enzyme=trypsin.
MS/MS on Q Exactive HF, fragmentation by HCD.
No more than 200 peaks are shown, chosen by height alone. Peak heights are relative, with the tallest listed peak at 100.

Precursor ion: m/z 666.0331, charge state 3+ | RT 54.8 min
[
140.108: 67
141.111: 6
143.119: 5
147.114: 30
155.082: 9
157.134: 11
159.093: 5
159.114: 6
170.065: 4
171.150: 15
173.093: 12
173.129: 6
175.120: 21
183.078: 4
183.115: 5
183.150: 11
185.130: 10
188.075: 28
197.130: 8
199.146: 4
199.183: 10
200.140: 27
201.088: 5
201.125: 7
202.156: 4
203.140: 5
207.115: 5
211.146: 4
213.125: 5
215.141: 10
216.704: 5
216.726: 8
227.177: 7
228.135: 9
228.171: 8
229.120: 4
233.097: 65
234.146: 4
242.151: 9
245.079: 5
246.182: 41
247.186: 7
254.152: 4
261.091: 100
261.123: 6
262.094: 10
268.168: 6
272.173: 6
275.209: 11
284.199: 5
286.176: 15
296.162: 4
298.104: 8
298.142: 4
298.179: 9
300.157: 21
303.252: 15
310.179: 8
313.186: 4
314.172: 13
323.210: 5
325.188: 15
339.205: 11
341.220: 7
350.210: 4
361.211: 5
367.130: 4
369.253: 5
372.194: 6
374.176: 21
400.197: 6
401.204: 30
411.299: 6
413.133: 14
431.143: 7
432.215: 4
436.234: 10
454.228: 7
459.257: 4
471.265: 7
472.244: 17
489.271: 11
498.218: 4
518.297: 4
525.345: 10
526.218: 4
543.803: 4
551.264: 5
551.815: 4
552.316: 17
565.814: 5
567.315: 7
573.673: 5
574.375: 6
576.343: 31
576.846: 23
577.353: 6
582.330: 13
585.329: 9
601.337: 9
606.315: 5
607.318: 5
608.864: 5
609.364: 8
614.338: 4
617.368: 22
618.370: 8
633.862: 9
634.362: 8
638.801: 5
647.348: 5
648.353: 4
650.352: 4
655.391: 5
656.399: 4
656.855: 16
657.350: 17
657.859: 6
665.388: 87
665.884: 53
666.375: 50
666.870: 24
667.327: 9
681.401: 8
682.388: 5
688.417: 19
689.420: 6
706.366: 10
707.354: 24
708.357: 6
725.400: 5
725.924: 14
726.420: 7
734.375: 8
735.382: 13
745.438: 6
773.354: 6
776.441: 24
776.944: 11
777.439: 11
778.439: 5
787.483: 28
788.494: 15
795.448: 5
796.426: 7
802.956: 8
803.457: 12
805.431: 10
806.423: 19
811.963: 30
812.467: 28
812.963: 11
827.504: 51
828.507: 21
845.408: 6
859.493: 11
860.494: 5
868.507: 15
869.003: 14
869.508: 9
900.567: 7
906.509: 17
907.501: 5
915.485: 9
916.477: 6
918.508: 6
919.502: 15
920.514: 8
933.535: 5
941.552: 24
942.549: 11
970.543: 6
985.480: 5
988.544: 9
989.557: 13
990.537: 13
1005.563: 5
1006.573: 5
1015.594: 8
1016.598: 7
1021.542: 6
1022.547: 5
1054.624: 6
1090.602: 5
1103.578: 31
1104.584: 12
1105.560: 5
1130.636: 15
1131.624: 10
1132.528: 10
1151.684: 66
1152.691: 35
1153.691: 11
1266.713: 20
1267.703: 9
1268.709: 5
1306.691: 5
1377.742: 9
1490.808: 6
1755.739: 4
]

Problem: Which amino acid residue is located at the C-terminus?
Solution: Lysine, symbol K.

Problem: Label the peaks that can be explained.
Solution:
y1 +K 147.114
y2 +V 246.182
y3 +D 361.211
y4 +Q 489.271
y5 +K 617.368
y7 +PI 827.504
y8 +N 941.552
y8²⁺ 471.265
y9 +L 1054.624
y10 +P 1151.684
y10²⁺ 576.343
y11 +D 1266.713
y11²⁺ 633.862
y12²⁺ +K(+56.03) 725.924
y13²⁺ +T 776.441
y14²⁺ +A 811.963
y15²⁺ +I 868.507
b2 +ME 261.091
b3 +I 374.176
b7 845.408
y2-H2O 228.171
y4-NH3 472.244
y14-H2O²⁺ 802.956
y14-NH3²⁺ 803.457
y15-H2O²⁺ 859.493
b13-NH3 1490.808
b16-H2O²⁺ 916.477
a2 233.097
internal AT-H2O 155.082
internal IA-CO 157.134
internal AT 173.093
internal PL-CO 183.150
internal IA 185.130
internal LN-CO 200.140
internal PL 211.146
internal LN 228.135
internal TK(+56.03)-H2O 268.168
internal TK(+56.03) 286.176
internal EIA-H2O 296.162
internal K(+56.03)D 300.157
internal EIA 314.172
internal PLN 325.188
internal TK(+56.03)D 401.204
internal PIKQD 582.330
internal PIKQDV 681.401
y2+i 247.186
b2+i 262.094
y10²⁺+i 576.846
y10²⁺+2i 577.353
y5+i 618.370
y11²⁺+i 634.362
y12²⁺+i 726.420
y13²⁺+i 776.944
y13²⁺+2i 777.439
y14²⁺+i 812.467
y14²⁺+2i 812.963
y7+i 828.507
y15²⁺+i 869.003
y15²⁺+2i 869.508
y8+i 942.549
y10+i 1152.691
y10+2i 1153.691

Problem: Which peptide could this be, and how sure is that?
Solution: MEIATK(+56.03)DPLNPIKQDVK
Confidence in the match: highly likely, 90%
Runners-up: none close

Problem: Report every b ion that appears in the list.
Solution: b2, b3 and b7.